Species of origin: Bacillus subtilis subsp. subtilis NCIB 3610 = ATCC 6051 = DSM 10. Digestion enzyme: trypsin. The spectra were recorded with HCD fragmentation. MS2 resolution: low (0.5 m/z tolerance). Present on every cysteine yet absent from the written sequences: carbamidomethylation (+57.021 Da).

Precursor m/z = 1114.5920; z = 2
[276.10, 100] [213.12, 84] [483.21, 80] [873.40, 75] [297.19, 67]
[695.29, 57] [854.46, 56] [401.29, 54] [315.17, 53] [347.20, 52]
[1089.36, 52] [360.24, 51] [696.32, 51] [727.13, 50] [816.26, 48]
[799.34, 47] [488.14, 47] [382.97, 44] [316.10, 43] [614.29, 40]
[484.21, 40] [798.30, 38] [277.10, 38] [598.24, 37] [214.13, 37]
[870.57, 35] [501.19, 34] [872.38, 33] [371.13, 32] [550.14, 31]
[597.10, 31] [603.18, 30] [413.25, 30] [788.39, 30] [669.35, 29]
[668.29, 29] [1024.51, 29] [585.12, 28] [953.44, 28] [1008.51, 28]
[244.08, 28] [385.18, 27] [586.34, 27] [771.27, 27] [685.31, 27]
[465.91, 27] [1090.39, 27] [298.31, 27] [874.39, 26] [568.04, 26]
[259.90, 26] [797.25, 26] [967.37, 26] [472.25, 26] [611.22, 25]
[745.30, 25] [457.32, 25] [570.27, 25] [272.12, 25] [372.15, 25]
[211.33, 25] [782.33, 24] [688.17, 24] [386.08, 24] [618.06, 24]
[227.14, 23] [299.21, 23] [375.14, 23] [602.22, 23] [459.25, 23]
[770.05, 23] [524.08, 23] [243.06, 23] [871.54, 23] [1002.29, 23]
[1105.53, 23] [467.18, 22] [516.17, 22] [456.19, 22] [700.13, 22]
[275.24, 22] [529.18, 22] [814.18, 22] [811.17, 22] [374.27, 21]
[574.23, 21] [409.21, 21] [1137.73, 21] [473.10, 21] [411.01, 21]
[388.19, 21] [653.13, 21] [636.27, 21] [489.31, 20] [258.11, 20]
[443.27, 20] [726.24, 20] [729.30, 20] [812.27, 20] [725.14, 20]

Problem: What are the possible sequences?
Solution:
1. NVTWLMALPISEGELQVAEK | very high, 98%

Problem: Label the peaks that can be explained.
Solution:
276.10 → y2
483.21 → b4-H2O
873.40 → y8
297.19 → b3-H2O
315.17 → b3
347.20 → y3
1089.36 → y10
816.26 → b7 or y7
799.34 → b7-NH3 or y7-NH3
614.29 → b5
798.30 → b7-H2O
501.19 → b4
788.39 → a7
669.35 → y6-H2O
1008.51 → b9-H2O
1090.39 → y10+i
874.39 → y8+i
745.30 → b6
1002.29 → y9
1105.53 → p-H2O(2+)
574.23 → y5
258.11 → y2-H2O

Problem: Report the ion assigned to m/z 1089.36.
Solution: The signal at m/z 1089.36 is annotated y10: the last 10 residues (SEGELQVAEK), charge 1+.